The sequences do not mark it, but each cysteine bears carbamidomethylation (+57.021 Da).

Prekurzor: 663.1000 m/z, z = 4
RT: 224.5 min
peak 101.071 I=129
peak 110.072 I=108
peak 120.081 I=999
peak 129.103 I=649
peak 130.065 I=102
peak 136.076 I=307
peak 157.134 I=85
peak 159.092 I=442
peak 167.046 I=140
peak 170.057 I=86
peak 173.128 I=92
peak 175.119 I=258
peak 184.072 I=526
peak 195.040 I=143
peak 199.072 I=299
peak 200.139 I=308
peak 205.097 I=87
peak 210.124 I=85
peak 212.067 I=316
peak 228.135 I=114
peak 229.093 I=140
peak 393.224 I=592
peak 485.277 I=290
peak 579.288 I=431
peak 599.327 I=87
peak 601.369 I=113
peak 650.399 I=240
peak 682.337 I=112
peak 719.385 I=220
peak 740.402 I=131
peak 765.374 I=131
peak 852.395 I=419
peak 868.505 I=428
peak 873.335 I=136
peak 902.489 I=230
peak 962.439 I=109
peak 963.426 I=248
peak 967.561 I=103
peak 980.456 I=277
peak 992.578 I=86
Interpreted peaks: 175.119 -> y1+ +R | 393.224 -> y3+ +AF | 579.288 -> y5+ +AD | 765.374 -> y6+ +W | 852.395 -> y7+ +S | 980.456 -> y8+ +Q | 229.093 -> b2+ +NN | 962.439 -> y8-H2O+ | 963.426 -> y8-NH3+ | 212.067 -> b2-NH3+ | 599.327 -> b11-H2O++ | 101.071 -> immonium Q | 110.072 -> immonium H | 120.081 -> immonium F | 159.092 -> immonium W
Interpretation: NNPPTIVHDKVLN(deam)LIQSWADAFR
Confidence: fairly confident, 85%
Chemical formula: C120H185N33O35
Monoisotopic mass: 2648.3711 Da
Precursor error: -0.1 ppm
Intensity explained: 48%
Bonds covered: 7 of 22
Source protein: Target of Myb1 membrane trafficking protein (TOM1, O60784)
Species: Homo sapiens
Precursor neutral mass: 2648.371 Da

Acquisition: The sample is from Homo sapiens. The sample: strain: ZR-75-1; material: cultured breast cancer cells; health: breast carcinoma cell line; method: label-free LC-MS/MS, Q Exactive. Protease: trypsin. Fragmentation by HCD.